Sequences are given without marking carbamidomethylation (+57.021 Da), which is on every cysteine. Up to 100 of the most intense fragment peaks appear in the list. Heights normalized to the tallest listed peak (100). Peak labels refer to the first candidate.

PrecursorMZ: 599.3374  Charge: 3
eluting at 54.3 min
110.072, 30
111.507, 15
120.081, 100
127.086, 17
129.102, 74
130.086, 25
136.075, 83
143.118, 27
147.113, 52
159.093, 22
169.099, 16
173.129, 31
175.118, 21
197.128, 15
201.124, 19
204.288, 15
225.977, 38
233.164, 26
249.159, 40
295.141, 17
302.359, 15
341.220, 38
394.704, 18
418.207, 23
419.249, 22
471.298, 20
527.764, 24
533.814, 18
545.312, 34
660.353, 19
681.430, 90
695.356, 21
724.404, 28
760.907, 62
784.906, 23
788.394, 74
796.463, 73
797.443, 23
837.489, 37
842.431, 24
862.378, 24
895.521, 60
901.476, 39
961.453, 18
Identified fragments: [(129.102, "y1-18"), (130.086, "y1-17"), (147.113, "y1"), (341.220, "y7^2+"), (394.704, "b7^2+"), (471.298, "y5"), (545.312, "b5"), (681.430, "y7"), (724.404, "b7-64"), (788.394, "b7"), (796.463, "y8"), (837.489, "b8-64"), (895.521, "y9"), (901.476, "b8")]
Potential peptides:
#1 KM[Oxidation]GLVDQLVDPLGPGLK (fairly confident)
Formula: C80H138N20O24S | Monoisotopic mass: 1794.9914 Da | Precursor mass error: -0.5 ppm | Bonds covered: 7 of 16 | Observed mass: 1794.990 Da

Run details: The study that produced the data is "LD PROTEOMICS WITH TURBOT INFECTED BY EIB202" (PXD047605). Source species: Scophthalmus maximus. The sample: material: liver lipid droplets; time: 48 hours post-injection; treatment: PBS injection (control). Proteins were digested with trypsin. Setup: Q Exactive HF, HCD.